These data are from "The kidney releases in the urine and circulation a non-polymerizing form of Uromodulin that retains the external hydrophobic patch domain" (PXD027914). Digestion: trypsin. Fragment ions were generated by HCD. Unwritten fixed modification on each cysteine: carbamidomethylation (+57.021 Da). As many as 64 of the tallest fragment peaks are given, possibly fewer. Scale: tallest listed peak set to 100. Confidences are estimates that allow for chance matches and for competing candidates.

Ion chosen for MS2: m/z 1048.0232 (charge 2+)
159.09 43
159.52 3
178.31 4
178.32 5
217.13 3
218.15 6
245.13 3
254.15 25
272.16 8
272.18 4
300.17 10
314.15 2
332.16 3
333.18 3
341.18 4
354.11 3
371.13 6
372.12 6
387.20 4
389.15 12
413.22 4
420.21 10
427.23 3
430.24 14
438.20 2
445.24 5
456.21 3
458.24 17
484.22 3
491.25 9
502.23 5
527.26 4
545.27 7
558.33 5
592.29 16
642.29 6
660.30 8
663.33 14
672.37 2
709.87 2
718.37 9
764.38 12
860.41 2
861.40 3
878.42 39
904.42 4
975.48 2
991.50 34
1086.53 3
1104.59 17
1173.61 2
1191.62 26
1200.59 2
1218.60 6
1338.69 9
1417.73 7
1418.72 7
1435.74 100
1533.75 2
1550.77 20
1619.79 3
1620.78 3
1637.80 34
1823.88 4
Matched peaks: 1435.74 is y14; 159.09 is immonium W; 878.42 is y9; 991.50 is y10; 1637.80 is y16; 1191.62 is y12; 254.15 is b3-H2O; 1550.77 is y15; 458.24 is b4; 1104.59 is y11; 592.29 is y6; 663.33 is y7; 430.24 is a4; 764.38 is y8; 389.15 is internal-WSD; 420.21 is y4; 300.17 is internal-LW; 491.25 is y5; 718.37 is y14²⁺; 1338.69 is y13; 660.30 is b6; 272.16 is b3; 1418.72 is y14-NH3; 545.27 is b5; 1417.73 is y14-H2O; 642.29 is b6-H2O; 371.13 is internal-WSD-H2O; 218.15 is y2; 445.24 is internal-PFSL; 502.23 is internal-LWSD; 558.33 is internal-PFSLI; 272.18 is internal-LW-CO; 1823.88 is y17; 387.20 is internal-SLW; 904.42 is b8; 527.26 is b5-H2O; 1620.78 is y16-NH3; 333.18 is y3; 332.16 is internal-PFS; 245.13 is internal-PF; 1619.79 is y16-H2O; 861.40 is y9-NH3; 217.13 is internal-PF-CO; 1086.53 is b10-H2O; 1533.75 is y15-NH3; 860.41 is y9-H2O; 709.87 is y14-NH3²⁺; 1173.61 is y12-H2O; 672.37 is internal-PFSLIN; 314.15 is internal-PFS-H2O
Candidates: {"ASLWSDPFSLINTATASDAK": "99%"}
Modified residues: none
Calculated mass: 2094.0269 Da
Precursor error: +2.3 ppm
Matched intensity: 92%
Backbone bonds with an ion: 16 of 19
Observed mass: 2094.032 Da